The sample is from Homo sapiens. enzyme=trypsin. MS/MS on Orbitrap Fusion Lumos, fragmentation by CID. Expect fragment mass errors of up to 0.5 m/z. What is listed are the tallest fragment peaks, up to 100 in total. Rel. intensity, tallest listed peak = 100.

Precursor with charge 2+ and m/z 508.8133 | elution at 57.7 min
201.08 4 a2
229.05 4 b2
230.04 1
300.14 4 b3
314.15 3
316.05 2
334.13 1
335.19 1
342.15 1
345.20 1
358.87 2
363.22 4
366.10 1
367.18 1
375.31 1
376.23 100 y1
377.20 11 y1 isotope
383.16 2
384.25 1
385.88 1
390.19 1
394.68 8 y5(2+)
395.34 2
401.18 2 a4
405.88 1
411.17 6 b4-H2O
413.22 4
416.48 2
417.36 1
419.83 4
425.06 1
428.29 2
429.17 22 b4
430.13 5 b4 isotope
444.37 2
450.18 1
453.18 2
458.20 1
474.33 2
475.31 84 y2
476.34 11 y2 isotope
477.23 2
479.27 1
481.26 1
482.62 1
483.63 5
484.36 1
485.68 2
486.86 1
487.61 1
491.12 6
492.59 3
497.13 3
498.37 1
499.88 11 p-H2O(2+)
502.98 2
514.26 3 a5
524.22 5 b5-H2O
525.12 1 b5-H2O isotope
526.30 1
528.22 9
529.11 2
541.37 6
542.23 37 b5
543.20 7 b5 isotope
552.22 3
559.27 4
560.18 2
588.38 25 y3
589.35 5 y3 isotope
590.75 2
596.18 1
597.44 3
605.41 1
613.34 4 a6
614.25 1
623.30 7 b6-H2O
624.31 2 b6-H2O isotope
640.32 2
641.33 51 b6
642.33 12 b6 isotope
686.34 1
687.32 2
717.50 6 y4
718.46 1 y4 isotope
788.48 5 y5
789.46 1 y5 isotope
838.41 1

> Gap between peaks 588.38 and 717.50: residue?
The gap is 129.12, which matches glutamate (E), residue mass 129.04.

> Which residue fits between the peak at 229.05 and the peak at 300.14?
The gap equals 71.09 and corresponds to alanine (A), which has a residue mass of 71.04.

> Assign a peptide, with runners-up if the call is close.
LDAELVK(tmt) (confidence 95%)

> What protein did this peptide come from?
Charged multivesicular body protein 5 (CHMP5, Q9NZZ3), residues 38 to 44.